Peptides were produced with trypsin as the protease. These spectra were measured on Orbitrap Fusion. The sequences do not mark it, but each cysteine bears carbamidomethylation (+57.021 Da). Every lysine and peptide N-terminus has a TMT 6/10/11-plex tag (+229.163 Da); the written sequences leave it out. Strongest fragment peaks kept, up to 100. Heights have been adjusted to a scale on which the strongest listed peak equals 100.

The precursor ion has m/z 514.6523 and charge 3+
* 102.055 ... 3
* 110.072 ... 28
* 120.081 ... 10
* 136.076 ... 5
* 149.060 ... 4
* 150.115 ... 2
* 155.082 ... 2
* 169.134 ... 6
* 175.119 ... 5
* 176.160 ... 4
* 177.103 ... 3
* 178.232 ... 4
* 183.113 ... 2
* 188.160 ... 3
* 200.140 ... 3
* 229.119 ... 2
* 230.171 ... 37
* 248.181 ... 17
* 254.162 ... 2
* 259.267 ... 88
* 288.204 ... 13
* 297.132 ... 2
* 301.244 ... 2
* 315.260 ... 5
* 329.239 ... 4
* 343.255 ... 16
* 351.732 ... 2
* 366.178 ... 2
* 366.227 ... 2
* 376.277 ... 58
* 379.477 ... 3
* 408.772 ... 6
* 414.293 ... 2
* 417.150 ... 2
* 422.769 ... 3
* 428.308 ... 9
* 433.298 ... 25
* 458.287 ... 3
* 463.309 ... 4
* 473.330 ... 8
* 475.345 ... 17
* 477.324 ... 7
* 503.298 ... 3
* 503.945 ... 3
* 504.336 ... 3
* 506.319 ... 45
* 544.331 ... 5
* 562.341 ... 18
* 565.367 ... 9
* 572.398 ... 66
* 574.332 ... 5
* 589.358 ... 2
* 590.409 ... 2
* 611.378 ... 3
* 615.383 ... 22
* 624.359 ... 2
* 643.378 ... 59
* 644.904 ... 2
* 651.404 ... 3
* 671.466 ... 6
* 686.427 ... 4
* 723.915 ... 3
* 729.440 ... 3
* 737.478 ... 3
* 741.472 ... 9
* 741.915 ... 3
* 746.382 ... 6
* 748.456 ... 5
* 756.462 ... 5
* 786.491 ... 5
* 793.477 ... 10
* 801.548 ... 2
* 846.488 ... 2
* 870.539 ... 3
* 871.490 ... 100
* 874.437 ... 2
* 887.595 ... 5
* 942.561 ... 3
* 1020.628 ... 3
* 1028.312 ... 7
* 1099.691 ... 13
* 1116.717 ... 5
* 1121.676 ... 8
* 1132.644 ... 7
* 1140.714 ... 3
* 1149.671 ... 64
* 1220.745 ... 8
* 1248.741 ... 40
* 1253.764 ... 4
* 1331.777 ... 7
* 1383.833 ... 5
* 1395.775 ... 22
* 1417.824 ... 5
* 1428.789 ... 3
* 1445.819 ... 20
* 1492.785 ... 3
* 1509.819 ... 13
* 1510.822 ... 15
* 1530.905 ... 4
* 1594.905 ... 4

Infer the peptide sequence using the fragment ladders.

The uncharged mass of the precursor at m/z 514.6523 (3+) is 1540.935 Da.

y ladder, read from the C-terminal end, beginning with water plus a proton (19.018):
y1 376.277: +357.259 = K(+229.16)
y2 475.345: +99.068 = V
y3 572.398: +97.053 = P
y4 671.466: +99.068 = V
y5 786.491: +115.025 = D
The gap from the last y ion to the whole peptide (MH+) is 755.45, which corresponds to a stretch that the mass alone does not identify

The b series is read from the N-terminus and starts from a proton (1.007):
b1 343.255: +342.248 = L/I with the terminal +229.16
b2 506.319: +163.064 = Y
b3 643.378: +137.059 = H
b4 756.462: +113.084 = L/I
b5 871.490: +115.028 = D

Matched peptide: LYHLDVPVK. Calculated mass: 1540.938 Da. The mass differences alone cannot distinguish L from I.

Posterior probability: 99%
Annotated peaks: y1+ (376.28), y2+ (475.35), y3+ (572.40), y4+ (671.47), y5+ (786.49), b1+ (343.26), b2+ (506.32), b3+ (643.38), b4+ (756.46), b5+ (871.49), a1+ (315.26), a3+ (615.38), internal HLD (366.18), Imm-H (110.07), Imm-Y (136.08), whole tag (230.17)